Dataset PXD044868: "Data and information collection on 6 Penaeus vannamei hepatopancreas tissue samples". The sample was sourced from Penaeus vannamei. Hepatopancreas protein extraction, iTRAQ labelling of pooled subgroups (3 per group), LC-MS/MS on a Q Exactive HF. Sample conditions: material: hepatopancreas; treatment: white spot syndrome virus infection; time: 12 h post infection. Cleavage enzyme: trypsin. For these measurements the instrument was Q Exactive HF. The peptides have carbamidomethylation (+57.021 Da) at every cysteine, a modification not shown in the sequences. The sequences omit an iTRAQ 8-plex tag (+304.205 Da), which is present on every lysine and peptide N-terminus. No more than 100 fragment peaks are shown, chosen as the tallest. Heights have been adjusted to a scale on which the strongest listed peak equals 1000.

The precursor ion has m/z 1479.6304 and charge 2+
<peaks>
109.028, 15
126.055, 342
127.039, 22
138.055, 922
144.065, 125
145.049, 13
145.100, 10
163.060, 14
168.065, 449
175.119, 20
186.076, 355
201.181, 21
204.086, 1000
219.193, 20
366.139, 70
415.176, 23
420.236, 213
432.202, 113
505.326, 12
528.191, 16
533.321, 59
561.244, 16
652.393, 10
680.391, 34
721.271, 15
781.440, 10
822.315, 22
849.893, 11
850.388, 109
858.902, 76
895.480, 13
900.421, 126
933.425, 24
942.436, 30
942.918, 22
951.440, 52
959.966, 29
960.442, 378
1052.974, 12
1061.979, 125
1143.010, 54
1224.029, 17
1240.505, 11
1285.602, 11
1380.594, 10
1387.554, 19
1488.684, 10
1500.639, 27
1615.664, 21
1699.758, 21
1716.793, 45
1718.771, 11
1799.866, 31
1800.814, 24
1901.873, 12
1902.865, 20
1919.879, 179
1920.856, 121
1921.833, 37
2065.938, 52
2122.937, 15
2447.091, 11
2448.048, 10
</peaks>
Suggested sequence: DIFTN[Glycan:HexNAc3Hex3Fuc1]TCEPCR
Chance of being right: 0.90
Competing matches: none in contention
Elemental formula: C112[13C]7H192N23[15N]O58S2
Monoisotopic mass: 2957.2459 Da
Error: +0.1 ppm
Measured neutral mass: 2957.246 Da
Annotation: y1 at 175.119, y3 at 432.202, y4 at 561.244, y5 at 721.271, y6 at 822.315, b1 at 420.236, b2 at 533.321, b3 at 680.391, b4 at 781.440, b5 at 895.480, b8 at 1285.602, y3-NH3 at 415.176, a2 at 505.326, a3 at 652.393, oxonium HexNAc fragment at 138.055, oxonium HexNAc fragment at 144.065, oxonium HexNAc-2H2O at 168.065, oxonium HexNAc-H2O at 186.076, oxonium HexNAc at 204.086, oxonium HexHexNAc at 366.139, oxonium Hex2HexNAc at 528.191, Y0++ at 858.902, Y1++ at 960.442, Y2++ at 1061.979, Y3++ at 1143.010, Y4++ at 1224.029, Y0 at 1716.793, Y1 at 1919.879, Y1+Fuc at 2065.938, Y2 at 2122.937